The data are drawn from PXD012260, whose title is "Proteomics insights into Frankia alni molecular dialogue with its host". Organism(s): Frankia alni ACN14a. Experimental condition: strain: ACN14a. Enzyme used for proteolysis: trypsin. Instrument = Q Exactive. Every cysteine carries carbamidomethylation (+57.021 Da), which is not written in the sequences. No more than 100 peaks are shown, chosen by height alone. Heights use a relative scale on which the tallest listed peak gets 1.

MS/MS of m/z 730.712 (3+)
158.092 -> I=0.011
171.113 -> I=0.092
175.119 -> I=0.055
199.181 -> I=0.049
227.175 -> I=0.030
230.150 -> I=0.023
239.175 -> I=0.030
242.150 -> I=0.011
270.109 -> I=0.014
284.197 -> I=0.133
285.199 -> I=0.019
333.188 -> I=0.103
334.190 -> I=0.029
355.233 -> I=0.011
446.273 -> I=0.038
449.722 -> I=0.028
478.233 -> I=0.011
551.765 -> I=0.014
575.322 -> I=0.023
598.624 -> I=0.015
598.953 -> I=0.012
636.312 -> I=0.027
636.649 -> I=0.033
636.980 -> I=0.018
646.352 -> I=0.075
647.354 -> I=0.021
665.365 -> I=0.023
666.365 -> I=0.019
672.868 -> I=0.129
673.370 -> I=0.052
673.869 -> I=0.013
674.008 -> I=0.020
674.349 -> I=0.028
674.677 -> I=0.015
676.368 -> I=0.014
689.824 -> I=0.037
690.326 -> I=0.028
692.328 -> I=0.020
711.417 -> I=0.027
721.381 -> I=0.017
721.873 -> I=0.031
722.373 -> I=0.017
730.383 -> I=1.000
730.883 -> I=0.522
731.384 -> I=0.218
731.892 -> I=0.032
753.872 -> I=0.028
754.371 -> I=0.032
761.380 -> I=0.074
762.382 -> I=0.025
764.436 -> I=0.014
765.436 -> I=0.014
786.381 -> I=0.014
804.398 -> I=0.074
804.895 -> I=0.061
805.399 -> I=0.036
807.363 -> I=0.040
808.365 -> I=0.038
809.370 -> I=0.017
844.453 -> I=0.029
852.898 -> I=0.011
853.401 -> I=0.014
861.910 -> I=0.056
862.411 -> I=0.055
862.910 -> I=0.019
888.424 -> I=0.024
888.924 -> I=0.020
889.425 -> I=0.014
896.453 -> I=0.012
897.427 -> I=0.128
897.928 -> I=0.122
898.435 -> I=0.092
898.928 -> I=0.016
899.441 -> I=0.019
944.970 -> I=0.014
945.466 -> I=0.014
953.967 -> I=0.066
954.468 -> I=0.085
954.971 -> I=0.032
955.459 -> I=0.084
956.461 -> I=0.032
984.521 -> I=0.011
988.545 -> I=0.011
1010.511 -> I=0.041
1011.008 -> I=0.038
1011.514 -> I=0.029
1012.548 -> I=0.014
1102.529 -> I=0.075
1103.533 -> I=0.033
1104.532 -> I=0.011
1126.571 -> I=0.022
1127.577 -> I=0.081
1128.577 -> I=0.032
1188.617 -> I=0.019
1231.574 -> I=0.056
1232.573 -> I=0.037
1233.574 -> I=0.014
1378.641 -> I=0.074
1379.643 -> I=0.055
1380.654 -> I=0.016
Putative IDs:
* GILLADTKFEFGHDAEGTLR | 99%
PTMs: none; Formula: C98H152N26O31; Calculated mass: 2189.1117 Da; Explained intensity: 46%; Backbone bonds with an ion: 15 of 19; Observed mass: 2189.114 Da; Residues the ladder does not order: G1-I2, A15-E16, G17-L19
Annotation: {"158.092": "y1-NH3", "171.113": "b2", "175.119": "y1", "199.181": "int(IL-CO)", "227.175": "int(IL)", "230.150": "int(TK)", "284.197": "b3", "285.199": "b3 iso1", "446.273": "y4", "449.722": "y8(2+)", "478.233": "y9(2+)", "551.765": "y10(2+)", "636.312": "y17(3+)", "636.649": "y17(3+) iso1", "636.980": "y17(3+) iso2", "646.352": "y6", "647.354": "y6 iso1", "674.008": "y18(3+)", "689.824": "y12(2+)", "690.326": "y12(2+) iso1", "753.872": "y13(2+)", "754.371": "y13(2+) iso1", "761.380": "y7", "762.382": "y7 iso1", "804.398": "y14(2+)", "804.895": "y14(2+) iso1", "805.399": "y14(2+) iso2", "852.898": "y15-H2O(2+)", "853.401": "y15-NH3(2+)", "861.910": "y15(2+)", "862.411": "y15(2+) iso1", "862.910": "y15(2+) iso2", "888.424": "y16-H2O(2+)", "888.924": "y16-H2O(2+) iso1", "889.425": "y16-H2O(2+) iso2", "897.427": "y16(2+)", "897.928": "y16(2+) iso1", "898.435": "y16(2+) iso2", "944.970": "y17-H2O(2+)", "945.466": "y17-H2O(2+) iso1", "953.967": "y17(2+)", "954.468": "y17(2+) iso1", "954.971": "y17(2+) iso2", "955.459": "y9", "956.461": "y9 iso1", "1010.511": "y18(2+)", "1011.008": "y18(2+) iso1", "1011.514": "y18(2+) iso2", "1102.529": "y10", "1103.533": "y10 iso1", "1104.532": "y10 iso2", "1231.574": "y11", "1232.573": "y11 iso1", "1233.574": "y11 iso2", "1378.641": "y12", "1379.643": "y12 iso1"}
Likely also present: YRSDVADPGDESMVFTLER (3+, m/z 729.67): y5 665.365, y6 764.436, b7 807.363, y12 1380.654